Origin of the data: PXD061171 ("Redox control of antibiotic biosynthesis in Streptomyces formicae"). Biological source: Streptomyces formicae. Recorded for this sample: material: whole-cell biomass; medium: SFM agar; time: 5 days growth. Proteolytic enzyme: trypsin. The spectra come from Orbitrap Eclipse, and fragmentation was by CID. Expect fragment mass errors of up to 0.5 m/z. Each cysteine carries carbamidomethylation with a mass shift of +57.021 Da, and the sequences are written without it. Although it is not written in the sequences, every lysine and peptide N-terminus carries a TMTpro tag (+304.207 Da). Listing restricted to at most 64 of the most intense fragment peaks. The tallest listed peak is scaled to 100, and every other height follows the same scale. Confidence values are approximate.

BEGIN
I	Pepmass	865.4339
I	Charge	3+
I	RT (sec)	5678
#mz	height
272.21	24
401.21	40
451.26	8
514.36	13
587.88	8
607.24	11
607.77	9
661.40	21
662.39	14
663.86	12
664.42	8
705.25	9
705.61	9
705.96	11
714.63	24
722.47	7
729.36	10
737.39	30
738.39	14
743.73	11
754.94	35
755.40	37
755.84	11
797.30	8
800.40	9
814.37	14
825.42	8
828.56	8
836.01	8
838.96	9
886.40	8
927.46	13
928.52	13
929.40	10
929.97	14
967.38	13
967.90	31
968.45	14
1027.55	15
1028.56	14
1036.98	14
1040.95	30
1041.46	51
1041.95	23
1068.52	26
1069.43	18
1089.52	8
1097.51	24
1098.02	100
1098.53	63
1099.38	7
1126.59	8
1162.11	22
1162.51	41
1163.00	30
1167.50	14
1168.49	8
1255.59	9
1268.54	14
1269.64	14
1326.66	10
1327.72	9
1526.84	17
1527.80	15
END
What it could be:
#1 AM(ox)AGYLGDGGLTVEDYFLEPR	99%
Mods: oxidation on M2 | Error: +4.0 ppm | Bonds covered: 13 of 20 | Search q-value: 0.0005 | Protein match: Uncharacterized protein (KY5_4965, A0A291QEV2) | Position in protein: 98-118 | Measured neutral mass: 2593.280 Da | Residues the ladder does not order: A1-M2, A3-Y5, G7-G10, P20-R21
Assigned peaks: y2 at 272.21; y3 at 401.21; y4 at 514.36; b10(2+) at 607.24; y5 at 661.40; b11(2+) at 663.86; b12-H2O(2+) at 705.61; b12(2+) at 714.63; b13-H2O(2+) at 754.94; b5 at 814.37; y15-H2O(2+) at 825.42; b14(2+) at 828.56; b15(2+) at 886.40; b6 at 927.46; b16(2+) at 967.90; y19-H2O(2+) at 1027.55; y19(2+) at 1036.98; b17(2+) at 1041.46; y8 at 1068.52; y8 iso1 at 1069.43; b18(2+) at 1098.02; b19(2+) at 1162.51; y9 at 1167.50; y9 iso1 at 1168.49; y10 at 1268.54; b11 at 1326.66; b11 iso1 at 1327.72; b13 at 1526.84; b13 iso1 at 1527.80